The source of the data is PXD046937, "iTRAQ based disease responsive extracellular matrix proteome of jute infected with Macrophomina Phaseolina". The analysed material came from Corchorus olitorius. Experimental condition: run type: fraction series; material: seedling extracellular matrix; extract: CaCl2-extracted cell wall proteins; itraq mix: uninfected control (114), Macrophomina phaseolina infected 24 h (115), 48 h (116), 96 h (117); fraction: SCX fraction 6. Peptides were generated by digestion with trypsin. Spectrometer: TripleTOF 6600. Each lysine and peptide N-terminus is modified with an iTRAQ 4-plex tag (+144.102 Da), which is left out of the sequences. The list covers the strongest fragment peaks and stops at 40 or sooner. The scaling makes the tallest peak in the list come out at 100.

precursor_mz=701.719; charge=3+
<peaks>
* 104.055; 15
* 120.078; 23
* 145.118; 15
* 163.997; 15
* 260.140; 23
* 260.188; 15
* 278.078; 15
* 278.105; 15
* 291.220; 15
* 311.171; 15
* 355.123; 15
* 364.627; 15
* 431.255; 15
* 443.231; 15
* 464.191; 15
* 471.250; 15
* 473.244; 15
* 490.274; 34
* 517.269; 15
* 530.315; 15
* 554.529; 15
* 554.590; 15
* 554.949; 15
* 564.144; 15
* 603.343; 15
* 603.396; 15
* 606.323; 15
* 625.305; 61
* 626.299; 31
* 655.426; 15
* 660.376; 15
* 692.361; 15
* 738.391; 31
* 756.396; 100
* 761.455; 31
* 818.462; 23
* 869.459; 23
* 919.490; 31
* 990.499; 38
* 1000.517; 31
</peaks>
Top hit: DPNATIIMLATGTGIAPFR (near certain, 99%)
Formula: C91[13C]3H155N24[15N]O27S | Calculated mass: 2102.1316 Da | Intensity explained: 64% | Bond coverage: 12 of 18 | From protein: Ferredoxin--NADP reductase, chloroplastic (COLO4_26135, A0A1R3HYF5) | Organism: Corchorus olitorius | Stretches of unproven order: P2-N3, A4-I6, A16-R19
Peak annotations:
y_4+ 490.274
y_5+ 603.343
y_6+ 660.376
y_7+ 761.455
y_8+ 818.462
y_9+ 919.490
y_10+ 990.499
b_1+ 260.140
b_3+ 471.250
b_6+ 756.396
b_7+ 869.459
b_8+ 1000.517
y_4-NH3+ 473.244
b_5-H2O+ 625.305
b_5-NH3+ 626.299
b_6-H2O+ 738.391
a_3+ 443.231
imm M 104.055
imm F 120.078